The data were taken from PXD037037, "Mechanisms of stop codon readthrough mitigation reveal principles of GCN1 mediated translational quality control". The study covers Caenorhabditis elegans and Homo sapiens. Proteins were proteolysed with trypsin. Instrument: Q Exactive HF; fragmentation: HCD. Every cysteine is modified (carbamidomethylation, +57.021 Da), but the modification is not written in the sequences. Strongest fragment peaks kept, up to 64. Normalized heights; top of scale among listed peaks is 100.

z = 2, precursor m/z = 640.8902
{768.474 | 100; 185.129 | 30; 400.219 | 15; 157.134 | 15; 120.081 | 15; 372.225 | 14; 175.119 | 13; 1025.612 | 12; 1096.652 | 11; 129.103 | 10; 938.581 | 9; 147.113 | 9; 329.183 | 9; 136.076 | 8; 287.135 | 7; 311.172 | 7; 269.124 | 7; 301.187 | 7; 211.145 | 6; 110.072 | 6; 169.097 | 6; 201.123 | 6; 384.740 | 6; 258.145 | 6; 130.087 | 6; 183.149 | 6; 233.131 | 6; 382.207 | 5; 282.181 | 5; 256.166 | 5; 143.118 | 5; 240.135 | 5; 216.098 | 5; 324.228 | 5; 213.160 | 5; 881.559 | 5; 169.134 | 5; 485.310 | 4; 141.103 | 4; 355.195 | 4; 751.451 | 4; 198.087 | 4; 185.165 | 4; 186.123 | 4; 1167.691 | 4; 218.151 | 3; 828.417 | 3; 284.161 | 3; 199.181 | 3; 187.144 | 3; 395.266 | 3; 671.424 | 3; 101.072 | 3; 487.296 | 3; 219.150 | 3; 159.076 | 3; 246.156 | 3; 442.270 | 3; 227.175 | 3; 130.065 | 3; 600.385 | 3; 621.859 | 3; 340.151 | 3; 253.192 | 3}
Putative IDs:
* IAASGIPALLQAR (prob. 99%)
Modifications: none; Molecular formula: C57H101N17O16; Theoretical neutral mass: 1279.7612 Da; Bond coverage: 11 of 12; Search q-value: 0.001; Source protein: Large ribosomal subunit protein uL4 (rpl-4, O02056); Neutral mass: 1279.766 Da; Peptide ends: one end was not made by the enzyme
Fragment assignments: [(101.072, "immonium Q"), (141.103, "int(PA-CO)"), (157.134, "a(2)+"), (159.076, "int(AS)"), (169.097, "int(PA)"), (175.119, "y(1)+"), (183.149, "int(IP-CO)"), (185.129, "b(2)+"), (198.087, "int(ASG-H2O)"), (199.181, "int(LL-CO)"), (211.145, "int(IP)"), (216.098, "int(ASG)"), (227.175, "int(LL)"), (240.135, "int(SGI-H2O)"), (246.156, "y(2)+"), (256.166, "b(3)+"), (258.145, "int(SGI)"), (282.181, "int(IPA)"), (287.135, "int(AASG)"), (329.183, "int(ASGI)"), (355.195, "int(SGIP)"), (372.225, "a(5)+"), (382.207, "b(5)-H2O+"), (384.740, "y(7)++"), (395.266, "int(IPAL)"), (400.219, "b(5)+"), (487.296, "y(4)+"), (600.385, "y(5)+"), (671.424, "y(6)+"), (751.451, "y(7)-NH3+"), (768.474, "y(7)+"), (881.559, "y(8)+"), (938.581, "y(9)+"), (1025.612, "y(10)+"), (1096.652, "y(11)+"), (1167.691, "y(12)+")]